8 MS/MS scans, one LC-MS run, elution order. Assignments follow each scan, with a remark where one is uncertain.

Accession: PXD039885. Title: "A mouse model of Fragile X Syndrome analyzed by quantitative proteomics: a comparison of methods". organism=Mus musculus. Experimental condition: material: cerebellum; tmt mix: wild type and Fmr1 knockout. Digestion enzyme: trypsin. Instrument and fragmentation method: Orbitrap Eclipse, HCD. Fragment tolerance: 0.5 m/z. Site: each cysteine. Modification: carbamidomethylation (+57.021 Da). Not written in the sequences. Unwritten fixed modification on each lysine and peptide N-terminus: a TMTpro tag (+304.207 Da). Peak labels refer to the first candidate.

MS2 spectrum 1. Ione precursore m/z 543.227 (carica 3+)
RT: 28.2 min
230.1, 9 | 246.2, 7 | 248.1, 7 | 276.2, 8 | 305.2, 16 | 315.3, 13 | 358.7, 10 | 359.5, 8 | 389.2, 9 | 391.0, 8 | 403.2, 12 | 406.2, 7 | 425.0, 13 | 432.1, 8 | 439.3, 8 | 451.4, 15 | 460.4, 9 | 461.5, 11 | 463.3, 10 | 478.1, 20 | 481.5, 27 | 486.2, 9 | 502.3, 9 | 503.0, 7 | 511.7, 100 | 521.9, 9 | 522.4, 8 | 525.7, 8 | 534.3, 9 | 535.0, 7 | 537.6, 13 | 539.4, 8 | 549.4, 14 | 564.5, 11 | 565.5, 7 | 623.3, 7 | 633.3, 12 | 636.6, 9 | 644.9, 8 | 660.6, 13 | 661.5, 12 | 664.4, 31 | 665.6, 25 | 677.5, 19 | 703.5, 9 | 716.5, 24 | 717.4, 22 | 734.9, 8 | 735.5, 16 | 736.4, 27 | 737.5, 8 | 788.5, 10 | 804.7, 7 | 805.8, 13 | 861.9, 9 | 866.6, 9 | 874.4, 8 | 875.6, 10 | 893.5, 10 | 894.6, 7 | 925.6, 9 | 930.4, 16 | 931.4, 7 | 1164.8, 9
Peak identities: nothing assigned
Likeliest peptide: no reliable match

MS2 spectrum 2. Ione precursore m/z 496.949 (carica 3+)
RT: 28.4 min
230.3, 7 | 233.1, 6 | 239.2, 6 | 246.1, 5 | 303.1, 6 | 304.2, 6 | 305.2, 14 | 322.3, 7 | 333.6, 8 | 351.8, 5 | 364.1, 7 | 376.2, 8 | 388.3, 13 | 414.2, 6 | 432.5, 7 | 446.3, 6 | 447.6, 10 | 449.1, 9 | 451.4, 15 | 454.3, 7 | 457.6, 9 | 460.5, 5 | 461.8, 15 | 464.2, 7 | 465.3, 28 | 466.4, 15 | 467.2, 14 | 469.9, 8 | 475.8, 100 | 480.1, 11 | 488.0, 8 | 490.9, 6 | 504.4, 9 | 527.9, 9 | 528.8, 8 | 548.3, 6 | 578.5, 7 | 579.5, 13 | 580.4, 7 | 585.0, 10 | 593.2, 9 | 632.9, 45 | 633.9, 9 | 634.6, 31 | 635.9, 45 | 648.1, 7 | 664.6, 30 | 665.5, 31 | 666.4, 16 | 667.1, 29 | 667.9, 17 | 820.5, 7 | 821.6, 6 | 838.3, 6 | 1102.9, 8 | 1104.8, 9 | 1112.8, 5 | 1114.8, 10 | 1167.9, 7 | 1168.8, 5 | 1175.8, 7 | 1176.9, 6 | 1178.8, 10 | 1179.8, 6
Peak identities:
- 451.4: y1+
- 465.3: b1+
- 578.5: b2+
- 665.5: b3+
- 447.6: y6-H2O++
Likeliest peptide: CLSSAQSK
Match probability: 40%

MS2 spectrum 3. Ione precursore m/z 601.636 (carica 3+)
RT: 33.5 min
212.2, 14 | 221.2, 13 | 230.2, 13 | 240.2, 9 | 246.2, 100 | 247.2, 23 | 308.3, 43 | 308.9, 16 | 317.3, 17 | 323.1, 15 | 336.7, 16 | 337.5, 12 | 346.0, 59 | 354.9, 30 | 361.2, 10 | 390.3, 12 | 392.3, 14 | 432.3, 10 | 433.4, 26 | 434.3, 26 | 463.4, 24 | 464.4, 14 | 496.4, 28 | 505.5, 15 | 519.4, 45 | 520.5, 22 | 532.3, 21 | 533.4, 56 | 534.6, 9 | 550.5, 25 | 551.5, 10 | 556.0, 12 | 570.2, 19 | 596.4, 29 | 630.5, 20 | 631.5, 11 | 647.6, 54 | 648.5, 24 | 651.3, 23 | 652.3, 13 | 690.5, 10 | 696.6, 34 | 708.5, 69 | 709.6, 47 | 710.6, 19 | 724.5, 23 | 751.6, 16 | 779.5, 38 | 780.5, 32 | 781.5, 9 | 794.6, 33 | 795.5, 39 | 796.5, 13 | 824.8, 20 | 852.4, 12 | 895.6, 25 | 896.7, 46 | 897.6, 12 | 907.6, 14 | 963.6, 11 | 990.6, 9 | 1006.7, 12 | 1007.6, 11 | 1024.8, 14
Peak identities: nothing assigned
Likeliest peptide: unidentified

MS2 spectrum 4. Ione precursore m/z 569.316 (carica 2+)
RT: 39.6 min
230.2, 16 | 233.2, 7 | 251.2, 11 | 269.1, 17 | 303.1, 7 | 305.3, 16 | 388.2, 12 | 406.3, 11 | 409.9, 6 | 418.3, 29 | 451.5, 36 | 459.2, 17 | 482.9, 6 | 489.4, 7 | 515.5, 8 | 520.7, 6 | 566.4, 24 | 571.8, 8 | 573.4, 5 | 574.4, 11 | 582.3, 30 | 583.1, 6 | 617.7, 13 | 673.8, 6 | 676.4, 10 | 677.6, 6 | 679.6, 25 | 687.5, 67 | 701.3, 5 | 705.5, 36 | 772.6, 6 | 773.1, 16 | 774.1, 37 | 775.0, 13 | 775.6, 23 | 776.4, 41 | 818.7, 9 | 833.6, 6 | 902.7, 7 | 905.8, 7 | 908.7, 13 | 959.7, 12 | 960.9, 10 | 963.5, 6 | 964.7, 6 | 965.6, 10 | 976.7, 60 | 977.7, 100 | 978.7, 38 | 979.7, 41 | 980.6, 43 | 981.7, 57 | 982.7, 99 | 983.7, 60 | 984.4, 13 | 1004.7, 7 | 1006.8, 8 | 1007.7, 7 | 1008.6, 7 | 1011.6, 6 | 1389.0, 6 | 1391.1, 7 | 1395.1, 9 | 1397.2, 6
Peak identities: nothing assigned
Likeliest peptide: unidentified

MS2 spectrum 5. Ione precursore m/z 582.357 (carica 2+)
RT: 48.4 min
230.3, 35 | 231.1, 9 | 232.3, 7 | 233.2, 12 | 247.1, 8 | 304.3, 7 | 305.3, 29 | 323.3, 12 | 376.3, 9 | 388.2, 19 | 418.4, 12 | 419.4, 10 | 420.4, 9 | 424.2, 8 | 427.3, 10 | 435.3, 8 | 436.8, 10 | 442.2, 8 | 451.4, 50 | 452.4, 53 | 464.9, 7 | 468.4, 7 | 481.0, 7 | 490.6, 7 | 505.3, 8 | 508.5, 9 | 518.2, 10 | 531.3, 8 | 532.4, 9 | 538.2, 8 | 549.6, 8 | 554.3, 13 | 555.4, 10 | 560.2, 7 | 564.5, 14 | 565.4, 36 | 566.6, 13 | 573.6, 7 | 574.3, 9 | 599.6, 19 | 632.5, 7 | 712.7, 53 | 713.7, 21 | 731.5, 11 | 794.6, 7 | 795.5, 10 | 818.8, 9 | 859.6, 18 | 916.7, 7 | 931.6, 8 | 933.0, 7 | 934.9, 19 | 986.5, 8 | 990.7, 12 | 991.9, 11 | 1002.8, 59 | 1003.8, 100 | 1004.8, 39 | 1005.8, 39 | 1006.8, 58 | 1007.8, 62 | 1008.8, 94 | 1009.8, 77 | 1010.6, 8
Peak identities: nothing assigned
Likeliest peptide: no confident match

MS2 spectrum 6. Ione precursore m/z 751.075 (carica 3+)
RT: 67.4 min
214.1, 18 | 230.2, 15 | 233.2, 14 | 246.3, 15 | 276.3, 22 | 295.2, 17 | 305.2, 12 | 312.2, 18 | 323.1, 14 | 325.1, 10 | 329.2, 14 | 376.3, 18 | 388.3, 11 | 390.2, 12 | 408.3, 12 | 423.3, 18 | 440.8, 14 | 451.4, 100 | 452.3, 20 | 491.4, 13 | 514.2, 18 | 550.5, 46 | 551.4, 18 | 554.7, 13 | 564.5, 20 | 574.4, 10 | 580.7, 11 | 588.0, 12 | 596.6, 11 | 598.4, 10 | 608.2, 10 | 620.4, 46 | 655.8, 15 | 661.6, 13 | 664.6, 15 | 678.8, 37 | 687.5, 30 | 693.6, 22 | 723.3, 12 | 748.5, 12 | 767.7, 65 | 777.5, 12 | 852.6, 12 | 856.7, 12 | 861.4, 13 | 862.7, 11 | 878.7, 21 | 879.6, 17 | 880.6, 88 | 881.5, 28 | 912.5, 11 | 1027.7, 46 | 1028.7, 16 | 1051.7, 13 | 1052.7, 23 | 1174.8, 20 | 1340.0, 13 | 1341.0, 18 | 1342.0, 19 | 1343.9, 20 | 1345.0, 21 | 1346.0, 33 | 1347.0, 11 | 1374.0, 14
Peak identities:
- 451.4: y1+
- 550.5: y2+
- 878.7: y5+
- 491.4: b1+
- 620.4: b2+
- 767.7: b3+
- 880.6: b4+
- 1027.7: b5+
- 1174.8: b6+
- 588.0: b6++
- 687.5: b8++
- 661.6: y3-NH3+
- 862.7: b4-H2O+
- 678.8: y3+ or b8-H2O++
- 452.3: y1+ isotope
- 551.4: y2+ isotope
- 881.5: b4+ isotope
- 1028.7: b5+ isotope
Likeliest peptide: WEFIFM(+15.99)QAEAQVK
Match probability: 98%
Bonds covered: 9 of 12

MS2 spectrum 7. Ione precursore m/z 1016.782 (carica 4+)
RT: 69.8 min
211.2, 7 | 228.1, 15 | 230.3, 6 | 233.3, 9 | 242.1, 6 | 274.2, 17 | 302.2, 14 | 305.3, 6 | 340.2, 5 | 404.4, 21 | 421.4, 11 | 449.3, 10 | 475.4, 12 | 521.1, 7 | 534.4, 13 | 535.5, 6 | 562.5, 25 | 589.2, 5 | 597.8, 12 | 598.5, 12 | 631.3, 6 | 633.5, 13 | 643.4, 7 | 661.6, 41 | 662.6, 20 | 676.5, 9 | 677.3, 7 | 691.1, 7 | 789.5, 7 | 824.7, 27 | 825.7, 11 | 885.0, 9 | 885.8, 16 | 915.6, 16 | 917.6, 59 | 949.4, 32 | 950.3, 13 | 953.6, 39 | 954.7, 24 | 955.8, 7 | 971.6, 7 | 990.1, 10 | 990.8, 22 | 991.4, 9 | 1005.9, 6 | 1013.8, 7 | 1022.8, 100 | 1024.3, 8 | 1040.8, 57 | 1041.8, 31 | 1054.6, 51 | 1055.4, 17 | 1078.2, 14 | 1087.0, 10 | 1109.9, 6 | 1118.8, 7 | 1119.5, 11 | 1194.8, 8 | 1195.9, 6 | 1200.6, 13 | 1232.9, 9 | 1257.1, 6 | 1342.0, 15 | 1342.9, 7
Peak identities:
- 598.5: y2+
- 949.4: y14++
- 1005.9: y15++
- 1118.8: y17++
- 404.4: b1+
- 475.4: b2+
- 562.5: b3+
- 661.6: b4+
- 824.7: b5+
- 953.6: b6+
- 1040.8: b7+
- 1194.8: b9+
- 534.4: a3+
- 633.5: a4+
- 662.6: b4+ isotope
- 825.7: b5+ isotope
- 954.7: b6+ isotope
- 1041.8: b7+ isotope
- 1195.9: b9+ isotope
Likeliest peptide: VASVYESPGFFLNLEPIPGALDALREM(+15.99)NDM(+15.99)K
Match probability: 90%
Bonds covered: 12 of 30

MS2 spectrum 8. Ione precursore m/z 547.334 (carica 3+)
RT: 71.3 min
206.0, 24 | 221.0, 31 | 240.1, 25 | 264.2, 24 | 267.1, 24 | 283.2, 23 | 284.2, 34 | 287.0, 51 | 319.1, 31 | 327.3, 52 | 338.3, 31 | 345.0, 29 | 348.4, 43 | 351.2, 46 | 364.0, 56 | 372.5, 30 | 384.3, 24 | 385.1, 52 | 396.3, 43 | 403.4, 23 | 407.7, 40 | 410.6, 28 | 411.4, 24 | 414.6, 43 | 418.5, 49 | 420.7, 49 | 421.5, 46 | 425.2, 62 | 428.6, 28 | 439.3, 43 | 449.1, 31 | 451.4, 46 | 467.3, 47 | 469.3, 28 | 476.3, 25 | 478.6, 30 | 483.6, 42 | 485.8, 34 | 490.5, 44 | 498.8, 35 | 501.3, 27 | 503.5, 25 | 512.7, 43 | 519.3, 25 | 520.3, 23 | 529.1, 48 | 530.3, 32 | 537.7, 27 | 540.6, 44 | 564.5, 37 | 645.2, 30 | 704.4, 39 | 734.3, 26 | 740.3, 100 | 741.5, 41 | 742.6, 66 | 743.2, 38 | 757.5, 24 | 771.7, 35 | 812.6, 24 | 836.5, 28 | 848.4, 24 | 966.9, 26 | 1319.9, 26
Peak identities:
- 451.4: y1+
- 564.5: y2+
- 848.4: y5+
- 425.2: b6++ or y5++
Likeliest peptide: DLTSAGNLLK
Match probability: 45%